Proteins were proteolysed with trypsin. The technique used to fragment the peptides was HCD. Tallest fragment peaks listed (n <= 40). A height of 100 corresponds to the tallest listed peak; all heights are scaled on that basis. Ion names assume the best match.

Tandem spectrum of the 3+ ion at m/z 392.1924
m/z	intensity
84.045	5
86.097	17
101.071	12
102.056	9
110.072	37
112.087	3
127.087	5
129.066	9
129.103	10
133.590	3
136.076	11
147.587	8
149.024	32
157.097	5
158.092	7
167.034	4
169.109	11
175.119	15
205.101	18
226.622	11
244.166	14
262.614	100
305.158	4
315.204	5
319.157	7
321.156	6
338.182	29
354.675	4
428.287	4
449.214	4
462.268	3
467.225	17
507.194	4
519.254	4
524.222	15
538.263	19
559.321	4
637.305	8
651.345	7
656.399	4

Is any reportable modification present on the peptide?
Modifications to report: none.

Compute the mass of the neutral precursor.
In daltons, 1173.555, from (m/z − 1.00728) × 3.

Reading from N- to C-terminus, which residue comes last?
That is arginine (R).

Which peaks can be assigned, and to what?
175.12  y1
338.18  y2
467.23  y3
538.26  y4
651.35  y5
519.25  y8(2+)
147.59  b2(2+)
205.10  b3(2+)
524.22  b4
262.61  b4(2+)
637.31  b5
319.16  b5(2+)
354.68  b6(2+)
158.09  y1-NH3
321.16  y2-NH3
449.21  y3-H2O
507.19  b4-NH3
84.05  imm(E-H2O)
86.10  imm(L/I)
102.06  imm(E)
110.07  imm(H)
112.09  imm(R-NH3)
136.08  imm(Y)

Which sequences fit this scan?
HRDDLAEYR
ID confidence: very high

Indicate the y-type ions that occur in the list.
y1, y2, y3, y4, y5 and y8.

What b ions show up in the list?
b2, b3, b4, b5 and b6.